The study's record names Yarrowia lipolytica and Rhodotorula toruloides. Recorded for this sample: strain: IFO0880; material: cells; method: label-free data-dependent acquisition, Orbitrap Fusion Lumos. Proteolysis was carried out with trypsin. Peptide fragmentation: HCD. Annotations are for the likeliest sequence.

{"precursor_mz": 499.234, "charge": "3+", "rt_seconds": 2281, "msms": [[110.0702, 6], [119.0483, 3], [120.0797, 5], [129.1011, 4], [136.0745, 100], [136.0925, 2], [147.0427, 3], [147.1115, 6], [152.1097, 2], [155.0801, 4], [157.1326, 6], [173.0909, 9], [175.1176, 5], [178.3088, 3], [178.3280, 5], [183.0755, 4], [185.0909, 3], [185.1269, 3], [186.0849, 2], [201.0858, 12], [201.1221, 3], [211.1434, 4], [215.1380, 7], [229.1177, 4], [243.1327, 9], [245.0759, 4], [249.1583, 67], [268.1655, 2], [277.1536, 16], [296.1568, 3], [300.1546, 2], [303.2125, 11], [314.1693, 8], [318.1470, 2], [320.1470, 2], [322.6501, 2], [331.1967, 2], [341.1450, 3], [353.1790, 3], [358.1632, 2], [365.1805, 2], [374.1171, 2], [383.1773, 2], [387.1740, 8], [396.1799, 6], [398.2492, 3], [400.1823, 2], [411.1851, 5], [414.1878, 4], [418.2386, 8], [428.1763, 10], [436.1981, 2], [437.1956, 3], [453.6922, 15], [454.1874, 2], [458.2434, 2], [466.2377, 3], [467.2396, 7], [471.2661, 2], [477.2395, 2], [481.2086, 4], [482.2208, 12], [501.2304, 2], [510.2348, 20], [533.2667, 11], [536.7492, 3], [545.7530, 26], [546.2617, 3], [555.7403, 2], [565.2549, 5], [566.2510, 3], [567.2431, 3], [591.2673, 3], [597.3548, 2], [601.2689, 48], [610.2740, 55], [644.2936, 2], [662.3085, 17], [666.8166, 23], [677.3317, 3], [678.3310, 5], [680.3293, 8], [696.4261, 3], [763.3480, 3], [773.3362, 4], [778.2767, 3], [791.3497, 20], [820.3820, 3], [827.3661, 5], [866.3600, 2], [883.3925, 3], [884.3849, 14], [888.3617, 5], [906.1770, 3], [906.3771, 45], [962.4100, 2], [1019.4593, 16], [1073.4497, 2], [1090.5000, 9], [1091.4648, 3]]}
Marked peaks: 129.1011 y(1)-H2O; 136.0745 immonium Y; 147.1115 y(1); 152.1097 y(2)++; 157.1326 internal AL-CO; 173.0909 internal EA-CO; 183.0755 internal EA-H2O; 185.1269 internal AL; 201.0858 internal EA; 201.1221 internal LD-CO; 215.1380 internal LE-CO; 229.1177 internal LD; 243.1327 internal LE; 245.0759 internal DE; 249.1583 a(2); 277.1536 b(2); 296.1568 internal LEA-H2O; 300.1546 internal ALD; 303.2125 y(2); 314.1693 internal LEA; 322.6501 y(5)-H2O++; 374.1171 internal DEE; 387.1740 y(6)-H2O++; 396.1799 y(6)++; 418.2386 y(3); 453.6922 y(7)++; 501.2304 y(8)-H2O++; 510.2348 y(8)++; 533.2667 y(4); 536.7492 y(9)-H2O++; 545.7530 y(9)++; 601.2689 y(10)-H2O++; 610.2740 y(10)++; 644.2936 y(5)-H2O; 662.3085 y(5); 666.8166 y(11)++; 773.3362 y(6)-H2O; 791.3497 y(6); 888.3617 y(7)-H2O; 906.3771 y(7); 1019.4593 y(8); 1090.5000 y(9)
Sequence: YLEALDEEDDRK
Match probability: 99%
Cleavages seen: 11 of 11
Observed mass: 1494.680 Da